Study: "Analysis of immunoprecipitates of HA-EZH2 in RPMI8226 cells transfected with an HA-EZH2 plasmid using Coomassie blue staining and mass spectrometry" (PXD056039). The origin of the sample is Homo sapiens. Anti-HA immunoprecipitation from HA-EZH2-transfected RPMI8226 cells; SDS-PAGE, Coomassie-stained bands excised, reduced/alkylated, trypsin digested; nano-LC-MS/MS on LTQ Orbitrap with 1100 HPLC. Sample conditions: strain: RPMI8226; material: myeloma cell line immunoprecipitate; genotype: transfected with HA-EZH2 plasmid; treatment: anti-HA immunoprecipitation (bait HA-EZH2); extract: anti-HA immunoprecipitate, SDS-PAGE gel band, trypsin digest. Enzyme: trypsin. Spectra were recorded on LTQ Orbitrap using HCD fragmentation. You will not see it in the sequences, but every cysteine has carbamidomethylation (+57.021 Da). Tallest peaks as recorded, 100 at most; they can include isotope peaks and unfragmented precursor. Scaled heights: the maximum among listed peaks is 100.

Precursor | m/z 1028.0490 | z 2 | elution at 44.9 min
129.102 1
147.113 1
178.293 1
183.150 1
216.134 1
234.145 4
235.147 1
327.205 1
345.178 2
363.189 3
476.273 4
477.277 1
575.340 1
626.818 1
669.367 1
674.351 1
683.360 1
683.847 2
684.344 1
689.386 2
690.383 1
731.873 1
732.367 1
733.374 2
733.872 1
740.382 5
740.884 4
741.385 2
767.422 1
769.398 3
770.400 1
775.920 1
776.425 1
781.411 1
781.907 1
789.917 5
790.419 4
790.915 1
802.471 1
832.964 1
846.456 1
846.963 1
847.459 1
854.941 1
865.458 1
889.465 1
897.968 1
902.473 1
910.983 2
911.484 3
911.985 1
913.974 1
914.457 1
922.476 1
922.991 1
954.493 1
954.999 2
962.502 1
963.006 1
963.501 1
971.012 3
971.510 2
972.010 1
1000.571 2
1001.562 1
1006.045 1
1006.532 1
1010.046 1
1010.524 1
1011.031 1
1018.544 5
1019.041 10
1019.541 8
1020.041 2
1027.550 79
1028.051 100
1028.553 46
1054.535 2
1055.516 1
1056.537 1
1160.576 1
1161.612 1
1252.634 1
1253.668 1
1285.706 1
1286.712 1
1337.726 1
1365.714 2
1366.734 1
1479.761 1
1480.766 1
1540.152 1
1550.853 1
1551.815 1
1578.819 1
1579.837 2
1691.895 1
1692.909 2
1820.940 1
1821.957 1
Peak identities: 1028.051 (parent++ isotope) | 1027.550 (parent++) | 1028.553 (parent++ 2nd isotope) | 1019.041 (parent-NH3++) | 1019.541 (parent-NH3++ isotope) | 1018.544 (parent-H2O++) | 789.917 (b15++) | 740.382 (b14++) | 740.884 (b14++ isotope) | 476.273 (y4) | 790.419 (b15++ isotope) | 234.145 (y2) | 971.012 (y18++) | 769.398 (b7) | 911.484 (b17++ isotope) | 363.189 (y3) | 910.983 (b17++) | 971.510 (y18++ isotope) | 1020.041 (parent-NH3++ 2nd isotope) | 689.386 (y6) | 345.178 (y3-H2O) | 1054.535 (b10) | 741.385 (b14++ 2nd isotope) | 1000.571 (y9) | 1365.714 (b13) | 954.999 (b18++ isotope) | 1692.909 (b16 isotope) | 1578.819 (b15) | 575.340 (y5) | 846.963 (b16++ isotope) | 846.456 (b16++) | 790.915 (b15++ 2nd isotope) | 1691.895 (b16) | 1479.761 (b14) | 954.493 (b18++) | 1285.706 (y12) | 1820.940 (b17) | 1821.957 (b17 isotope) | 1480.766 (b14 isotope) | 1252.634 (b12) | 683.360 (b13++) | 972.010 (y18++ 2nd isotope) | 770.400 (b7 isotope) | 1286.712 (y12 isotope) | 802.471 (y7) | 477.277 (y4 isotope) | 962.502 (y18-NH3++) | 216.134 (y2-H2O) | 963.501 (y18-NH3++ 2nd isotope) | 129.102 (y1-H2O) | 1337.726 (a13) | 847.459 (b16++ 2nd isotope) | 902.473 (b17-NH3++) | 781.907 (b15-NH3++ isotope) | 626.818 (b12++) | 147.113 (y1) | 922.476 (y17++) | 690.383 (y6 isotope) | 781.411 (b15-NH3++) | 911.985 (b17++ 2nd isotope) | 865.458 (y16++) | 963.006 (y18-NH3++ isotope) | 913.974 (y17-NH3++) | 327.205 (int INV) | 731.873 (b14-NH3++) | 674.351 (b13-H2O++) | 235.147 (y2 isotope) | 183.150 (a2)
Candidate: LPNNSSRPSTPTINVLESK isolated at M+1 [99%]
Modifications: none
Elemental formula: C87H148N26O31
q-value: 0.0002
Order taken from the database: N4-R7, P8-T10, P11-T12